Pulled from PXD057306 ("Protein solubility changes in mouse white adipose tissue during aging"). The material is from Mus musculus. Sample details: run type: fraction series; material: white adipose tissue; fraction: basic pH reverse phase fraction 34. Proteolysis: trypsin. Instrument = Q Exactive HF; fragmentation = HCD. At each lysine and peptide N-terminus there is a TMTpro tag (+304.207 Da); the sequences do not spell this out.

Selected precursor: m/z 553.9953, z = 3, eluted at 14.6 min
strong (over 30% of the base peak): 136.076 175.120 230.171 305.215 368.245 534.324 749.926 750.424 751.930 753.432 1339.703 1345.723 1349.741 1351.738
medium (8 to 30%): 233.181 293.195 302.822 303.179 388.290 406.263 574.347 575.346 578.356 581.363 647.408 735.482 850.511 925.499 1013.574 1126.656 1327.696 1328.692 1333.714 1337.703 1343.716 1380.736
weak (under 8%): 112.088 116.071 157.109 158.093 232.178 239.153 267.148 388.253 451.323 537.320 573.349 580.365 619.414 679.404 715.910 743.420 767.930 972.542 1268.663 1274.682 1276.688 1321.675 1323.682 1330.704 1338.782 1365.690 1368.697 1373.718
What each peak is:
175.120 → y1 +R
303.179 → y2 +Q
735.482 → y3 +K
368.245 → y3 2+
850.511 → y4 +D
1013.574 → y5 +Y
1126.656 → y6 +L
406.263 → b1 +T
534.324 → b2 +Q
647.408 → b3 +L
925.499 → b5 +YD
679.404 → b6 2+ +K
157.109 → y1-H2O
158.093 → y1-NH3
619.414 → a3
112.088 → R-NH3 immonium
136.076 → Y immonium
305.215 → tag ion
Peptide: TQLYDKQR - 0.99
Modified residues: only the fixed ones
Formula: C61[13C]14H124N16[15N]4O21
Precursor error: +2.4 ppm
Stretches of unproven order: none